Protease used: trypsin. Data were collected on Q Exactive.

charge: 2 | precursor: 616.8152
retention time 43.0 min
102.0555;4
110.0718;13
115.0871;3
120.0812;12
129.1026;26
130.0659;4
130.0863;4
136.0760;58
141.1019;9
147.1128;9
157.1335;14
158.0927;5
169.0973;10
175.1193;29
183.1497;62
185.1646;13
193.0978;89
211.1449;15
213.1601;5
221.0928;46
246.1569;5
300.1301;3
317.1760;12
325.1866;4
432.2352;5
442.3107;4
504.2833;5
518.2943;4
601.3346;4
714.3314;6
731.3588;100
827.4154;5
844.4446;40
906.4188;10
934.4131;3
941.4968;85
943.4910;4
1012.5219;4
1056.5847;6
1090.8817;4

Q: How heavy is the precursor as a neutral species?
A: First m/z − 1.00728, then × 2: 1231.616 Da.

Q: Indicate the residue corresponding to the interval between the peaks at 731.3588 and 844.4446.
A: A gap of 113.0858 fits leucine or isoleucine (L/I), residue mass 113.0841.

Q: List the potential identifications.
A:
- GYAPINGQWAR [0.99]

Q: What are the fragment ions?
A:
- immonium Y, 136.0760
- int. AP-CO, 141.1019
- y1-NH3, 158.0927
- int. AP, 169.0973
- y1, 175.1193
- int. PI-CO, 183.1497
- a2, 193.0978
- int. PI, 211.1449
- b2, 221.0928
- y2, 246.1569
- int. NGQ, 300.1301
- int. PIN, 325.1866
- y3, 432.2352
- y6-NH3, 714.3314
- y6, 731.3588
- y7-NH3, 827.4154
- y7, 844.4446
- y8, 941.4968

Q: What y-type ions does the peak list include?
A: y1, y2, y3, y6, y7 and y8.

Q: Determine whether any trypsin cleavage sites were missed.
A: No.

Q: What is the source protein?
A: CobW/P47K family protein (FUT82_05620, A0A0B7GWV0, Treponema phagedenis), residues 247 to 257.

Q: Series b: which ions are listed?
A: b2.